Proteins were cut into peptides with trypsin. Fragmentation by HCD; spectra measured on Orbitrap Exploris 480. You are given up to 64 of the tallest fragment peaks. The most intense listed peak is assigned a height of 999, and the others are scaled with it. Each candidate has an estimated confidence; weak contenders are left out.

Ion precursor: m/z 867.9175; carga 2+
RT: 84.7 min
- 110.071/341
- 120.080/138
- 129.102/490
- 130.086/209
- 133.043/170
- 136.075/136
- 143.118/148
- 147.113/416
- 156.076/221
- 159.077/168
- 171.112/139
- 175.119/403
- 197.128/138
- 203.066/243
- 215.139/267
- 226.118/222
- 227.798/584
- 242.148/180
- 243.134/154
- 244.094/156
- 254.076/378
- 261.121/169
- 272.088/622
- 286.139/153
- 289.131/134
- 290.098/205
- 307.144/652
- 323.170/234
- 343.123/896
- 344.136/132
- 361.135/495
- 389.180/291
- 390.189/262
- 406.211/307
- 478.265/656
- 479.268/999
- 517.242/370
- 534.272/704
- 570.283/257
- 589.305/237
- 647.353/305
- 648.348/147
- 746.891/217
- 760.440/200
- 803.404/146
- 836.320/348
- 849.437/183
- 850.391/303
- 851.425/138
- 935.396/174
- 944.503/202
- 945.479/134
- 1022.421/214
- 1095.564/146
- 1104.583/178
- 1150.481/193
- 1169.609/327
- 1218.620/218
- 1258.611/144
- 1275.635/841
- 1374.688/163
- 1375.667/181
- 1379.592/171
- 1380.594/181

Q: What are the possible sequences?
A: DSSAVGNDTQLIQVC(cam)K (0.99)

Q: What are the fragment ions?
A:
  129.102 y1-18
  130.086 y1-17
  133.043 immonium C(cam)
  143.118 int. AV-28
  147.113 y1
  159.077 int. SA
  171.112 int. AV
  203.066 b2
  242.148 int. QL
  272.088 b3-18
  289.131 y2-18
  290.098 b3
  307.144 y2
  343.123 b4-18
  361.135 b4
  389.180 y3-17
  406.211 y3
  517.242 y4-17
  534.272 y4
  647.353 y5
  760.440 y6
  1104.583 y9
  1218.620 y10
  1258.611 y11-17
  1275.635 y11
  1374.688 y12

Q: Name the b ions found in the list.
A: b2, b3 and b4.

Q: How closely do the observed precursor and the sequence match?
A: The m/z should be 867.9200 in theory, so the error is -2.9 ppm.